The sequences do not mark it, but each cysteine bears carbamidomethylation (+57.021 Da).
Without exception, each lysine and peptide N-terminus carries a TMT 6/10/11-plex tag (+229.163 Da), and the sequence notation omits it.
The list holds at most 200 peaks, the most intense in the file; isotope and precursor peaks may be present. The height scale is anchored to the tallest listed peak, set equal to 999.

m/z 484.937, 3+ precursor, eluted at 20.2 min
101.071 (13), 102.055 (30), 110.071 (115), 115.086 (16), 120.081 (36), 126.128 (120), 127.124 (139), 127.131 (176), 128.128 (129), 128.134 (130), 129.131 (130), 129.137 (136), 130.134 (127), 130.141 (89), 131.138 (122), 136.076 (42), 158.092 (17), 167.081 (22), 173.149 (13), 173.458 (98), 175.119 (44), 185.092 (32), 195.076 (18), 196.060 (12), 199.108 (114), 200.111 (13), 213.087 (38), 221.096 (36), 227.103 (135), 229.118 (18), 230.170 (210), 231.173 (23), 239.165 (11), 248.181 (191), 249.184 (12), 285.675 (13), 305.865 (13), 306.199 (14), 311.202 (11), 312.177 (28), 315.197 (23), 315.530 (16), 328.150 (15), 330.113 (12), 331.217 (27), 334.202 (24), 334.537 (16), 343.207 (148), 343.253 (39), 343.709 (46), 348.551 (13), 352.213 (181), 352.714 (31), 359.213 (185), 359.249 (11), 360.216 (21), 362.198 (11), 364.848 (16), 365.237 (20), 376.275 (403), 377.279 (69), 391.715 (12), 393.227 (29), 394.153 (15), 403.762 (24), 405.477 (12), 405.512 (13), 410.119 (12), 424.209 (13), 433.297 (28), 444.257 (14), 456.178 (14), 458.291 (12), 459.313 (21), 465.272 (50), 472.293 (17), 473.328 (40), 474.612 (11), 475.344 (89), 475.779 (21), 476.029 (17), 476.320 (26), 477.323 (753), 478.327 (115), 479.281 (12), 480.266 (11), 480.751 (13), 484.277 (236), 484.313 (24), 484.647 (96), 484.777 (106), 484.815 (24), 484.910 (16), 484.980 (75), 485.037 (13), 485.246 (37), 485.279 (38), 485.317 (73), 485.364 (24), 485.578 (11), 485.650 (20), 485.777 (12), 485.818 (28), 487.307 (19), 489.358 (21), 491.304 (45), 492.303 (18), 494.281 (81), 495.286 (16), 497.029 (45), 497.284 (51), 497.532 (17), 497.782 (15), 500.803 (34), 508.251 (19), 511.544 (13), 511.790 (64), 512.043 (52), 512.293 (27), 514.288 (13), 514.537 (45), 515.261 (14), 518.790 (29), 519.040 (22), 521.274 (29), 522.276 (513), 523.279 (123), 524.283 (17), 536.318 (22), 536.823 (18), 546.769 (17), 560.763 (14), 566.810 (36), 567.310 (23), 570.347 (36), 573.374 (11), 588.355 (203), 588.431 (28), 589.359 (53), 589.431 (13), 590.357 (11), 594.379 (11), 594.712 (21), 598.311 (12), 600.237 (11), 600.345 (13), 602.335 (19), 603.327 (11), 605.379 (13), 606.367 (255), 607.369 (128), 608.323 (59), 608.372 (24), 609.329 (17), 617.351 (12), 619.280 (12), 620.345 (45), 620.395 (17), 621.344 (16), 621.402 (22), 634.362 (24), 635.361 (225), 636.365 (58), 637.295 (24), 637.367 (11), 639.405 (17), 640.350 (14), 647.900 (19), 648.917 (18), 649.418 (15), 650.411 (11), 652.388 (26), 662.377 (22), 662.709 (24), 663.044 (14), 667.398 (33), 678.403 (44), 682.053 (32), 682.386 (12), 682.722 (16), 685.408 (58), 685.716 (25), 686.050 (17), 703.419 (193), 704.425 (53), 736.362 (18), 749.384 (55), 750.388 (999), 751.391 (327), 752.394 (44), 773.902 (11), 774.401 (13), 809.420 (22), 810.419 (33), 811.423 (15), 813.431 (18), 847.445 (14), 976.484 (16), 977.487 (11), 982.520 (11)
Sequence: EYIDPETK [0.99]
PTMs: only the fixed ones | Theoretical neutral mass: 1451.7914 Da | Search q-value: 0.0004 | Residues whose order the peaks leave open: none
Fragment annotation: 102.055 (imm E); 126.128 (reporter ion); 127.124 (reporter ion); 127.131 (reporter ion); 128.128 (reporter ion); 128.134 (reporter ion); 129.131 (reporter ion); 129.137 (reporter ion); 130.134 (reporter ion); 130.141 (reporter ion); 131.138 (reporter ion); 136.076 (imm Y); 185.092 (DP-CO internal); 199.108 (PE-CO internal); 200.111 (PE-CO internal 13C); 213.087 (DP internal); 227.103 (PE internal); 229.118 (ID internal); 230.170 (whole tag); 231.173 (whole tag 13C); 239.165 (y2 2+); 328.150 (PET internal); 331.217 (a1); 343.207 (y4-H2O 2+); 343.709 (y4-H2O 2+ 13C); 352.213 (y4 2+); 352.714 (y4 2+ 13C); 359.213 (b1); 359.249 (y1-NH3); 360.216 (b1 13C); 376.275 (y1); 377.279 (y1 13C); 459.313 (y2-H2O); 477.323 (y2); 478.327 (y2 13C); 494.281 (a2); 495.286 (a2 13C); 522.276 (b2); 523.279 (b2 13C); 524.283 (b2 13C2); 588.355 (y3-H2O); 589.359 (y3-H2O 13C); 590.357 (y3-H2O 13C2); 606.367 (y3); 607.369 (y3 13C); 608.372 (y3 13C2); 617.351 (b3-H2O); 635.361 (b3); 636.365 (b3 13C); 637.367 (b3 13C2); 685.408 (y4-H2O); 703.419 (y4); 704.425 (y4 13C); 750.388 (b4); 751.391 (b4 13C); 752.394 (b4 13C2); 847.445 (b5); 976.484 (b6); 977.487 (b6 13C)

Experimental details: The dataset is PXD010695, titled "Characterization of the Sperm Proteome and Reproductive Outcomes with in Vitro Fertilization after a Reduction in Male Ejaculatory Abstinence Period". Organism(s): Homo sapiens. The protein sample was treated with trypsin for digestion. Fragmentation: HCD; instrument: Orbitrap Fusion.